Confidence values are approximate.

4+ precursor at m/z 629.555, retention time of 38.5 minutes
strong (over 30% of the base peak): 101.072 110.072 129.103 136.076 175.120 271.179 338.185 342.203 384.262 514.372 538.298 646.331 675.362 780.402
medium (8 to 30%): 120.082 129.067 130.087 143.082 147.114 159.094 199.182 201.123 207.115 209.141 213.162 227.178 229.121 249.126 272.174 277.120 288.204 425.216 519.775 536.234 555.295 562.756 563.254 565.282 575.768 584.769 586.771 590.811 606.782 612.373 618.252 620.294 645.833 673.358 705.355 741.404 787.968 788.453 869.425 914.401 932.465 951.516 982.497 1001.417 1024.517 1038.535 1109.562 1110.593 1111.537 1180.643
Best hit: YTEHSLGSGSSTQAASYIHLSYR, 0.99
Modified residues: none
Chemical formula: C109H163N31O38
Monoisotopic mass: 2514.1775 Da
Matched intensity: 45%
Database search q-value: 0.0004
Protein: 2-isopropylmalate synthase (LEU4, P06208)
Protein positions: 538-560
Species: Saccharomyces cerevisiae
Neutral mass: 2514.191 Da
Specificity: one end was not made by the enzyme
Fragment assignments: Q immonium = 101.072; H immonium = 110.072; Y immonium = 136.076; internal AA = 143.082; y1 = 175.120; internal SL = 201.123; y2 = 338.185; y3 = 425.216; y8++ = 519.775; y4 = 538.298; y9++ = 555.295; y10++ = 590.811; b5 = 618.252; y11-H2O++ = 645.833; y11-NH3++ = 646.331; y5 = 675.362; y12++ = 705.355; y6 = 788.453; b9-H2O = 914.401; y7 = 951.516; b10-H2O = 1001.417; y8 = 1038.535; y9 = 1109.562

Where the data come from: The biological material was derived from Saccharomyces cerevisiae. Sample conditions: material: mitochondria; genotype: wild type; method: Orbitrap Exploris 480, DDA positive mode. Peptides were generated by digestion with trypsin. Fragmented by HCD.